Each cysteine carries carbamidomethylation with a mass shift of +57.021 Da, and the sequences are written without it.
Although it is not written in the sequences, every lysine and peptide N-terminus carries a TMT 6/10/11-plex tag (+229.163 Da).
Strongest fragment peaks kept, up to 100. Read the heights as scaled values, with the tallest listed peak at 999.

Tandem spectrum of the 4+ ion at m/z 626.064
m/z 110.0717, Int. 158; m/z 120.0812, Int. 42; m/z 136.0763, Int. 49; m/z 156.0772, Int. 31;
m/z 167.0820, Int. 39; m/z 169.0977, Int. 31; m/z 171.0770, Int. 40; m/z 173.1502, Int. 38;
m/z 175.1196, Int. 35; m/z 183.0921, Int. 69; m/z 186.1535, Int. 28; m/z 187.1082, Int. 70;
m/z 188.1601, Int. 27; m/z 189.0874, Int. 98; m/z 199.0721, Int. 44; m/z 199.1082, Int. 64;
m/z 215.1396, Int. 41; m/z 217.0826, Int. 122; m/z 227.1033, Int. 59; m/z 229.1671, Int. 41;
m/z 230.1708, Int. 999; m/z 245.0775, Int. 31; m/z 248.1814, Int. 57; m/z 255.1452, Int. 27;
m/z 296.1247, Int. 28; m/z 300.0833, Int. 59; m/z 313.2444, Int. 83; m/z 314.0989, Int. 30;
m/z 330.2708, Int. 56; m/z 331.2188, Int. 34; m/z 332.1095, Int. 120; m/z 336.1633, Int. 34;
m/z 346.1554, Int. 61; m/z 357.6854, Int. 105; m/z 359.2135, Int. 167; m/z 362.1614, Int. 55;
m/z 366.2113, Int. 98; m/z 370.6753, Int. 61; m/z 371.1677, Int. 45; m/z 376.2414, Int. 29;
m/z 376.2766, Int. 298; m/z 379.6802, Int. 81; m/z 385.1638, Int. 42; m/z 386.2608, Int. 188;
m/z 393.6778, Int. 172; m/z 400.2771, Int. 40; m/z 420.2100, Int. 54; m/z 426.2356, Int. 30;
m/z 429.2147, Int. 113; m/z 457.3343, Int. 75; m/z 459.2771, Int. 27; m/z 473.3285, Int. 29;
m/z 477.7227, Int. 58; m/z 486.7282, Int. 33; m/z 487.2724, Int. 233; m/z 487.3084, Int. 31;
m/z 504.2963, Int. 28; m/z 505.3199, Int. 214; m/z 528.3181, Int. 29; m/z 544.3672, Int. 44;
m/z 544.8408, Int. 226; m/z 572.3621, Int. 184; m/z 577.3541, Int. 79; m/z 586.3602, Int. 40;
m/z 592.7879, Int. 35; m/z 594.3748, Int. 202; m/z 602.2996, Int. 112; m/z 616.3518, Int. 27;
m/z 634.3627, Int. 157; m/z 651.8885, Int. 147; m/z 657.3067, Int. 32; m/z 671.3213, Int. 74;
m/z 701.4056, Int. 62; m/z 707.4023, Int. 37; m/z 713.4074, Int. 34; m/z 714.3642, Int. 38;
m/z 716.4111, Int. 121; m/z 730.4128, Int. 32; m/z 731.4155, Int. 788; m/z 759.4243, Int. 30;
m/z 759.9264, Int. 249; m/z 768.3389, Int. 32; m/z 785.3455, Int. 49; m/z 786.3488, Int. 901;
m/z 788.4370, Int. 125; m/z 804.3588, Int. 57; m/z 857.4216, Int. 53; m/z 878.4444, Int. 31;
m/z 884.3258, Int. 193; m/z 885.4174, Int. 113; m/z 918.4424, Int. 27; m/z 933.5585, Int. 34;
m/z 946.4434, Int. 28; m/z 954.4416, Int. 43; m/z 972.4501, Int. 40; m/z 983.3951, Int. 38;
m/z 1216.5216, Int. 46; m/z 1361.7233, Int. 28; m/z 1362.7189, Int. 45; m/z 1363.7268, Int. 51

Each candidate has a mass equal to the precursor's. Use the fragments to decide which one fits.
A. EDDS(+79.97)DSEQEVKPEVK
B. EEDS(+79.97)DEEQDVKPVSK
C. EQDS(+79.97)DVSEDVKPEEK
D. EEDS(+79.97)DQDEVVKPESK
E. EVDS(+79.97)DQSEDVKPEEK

C; EQDS(+79.97)DVSEDVKPEEK. Count of matched b and y ions: 2 for A, 2 for B, 15 for C, 2 for D and 12 for E.

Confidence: 99%
Assigned peaks:
- 169.0977: int(VS-H2O)
- 187.1082: int(VS)
- 189.0874: int(SE-CO)
- 199.0721: int(SE-H2O)
- 199.1082: int(PE-CO)
- 217.0826: int(SE)
- 227.1033: int(PE)
- 230.1708: tag ion
- 245.0775: int(ED)
- 314.0989: int(SED-H2O)
- 331.2188: a1+
- 332.1095: int(SED)
- 359.2135: b1+
- 366.2113: y4++
- 376.2766: y1+
- 457.3343: int(VK)
- 459.2771: a2+
- 487.2724: b2+
- 487.3084: y2-H2O+
- 505.3199: y2+
- 544.8408: y5++
- 572.3621: int(DVK)
- 594.3748: y6++
- 602.2996: b3+
- 616.3518: y3-H2O+
- 634.3627: y3+
- 651.8885: y7++
- 671.3213: b4-H3PO4+
- 701.4056: int(EDVK)
- 707.4023: y8-H2O++
- 713.4074: y4-H2O+
- 716.4111: y8++
- 731.4155: y4+
- 759.9264: y9++
- 786.3488: b5-H3PO4+
- 884.3258: b5+
- 885.4174: b6-H3PO4+
- 972.4501: b7-H3PO4+
- 983.3951: b6+
- 1216.5216: b9-H3PO4+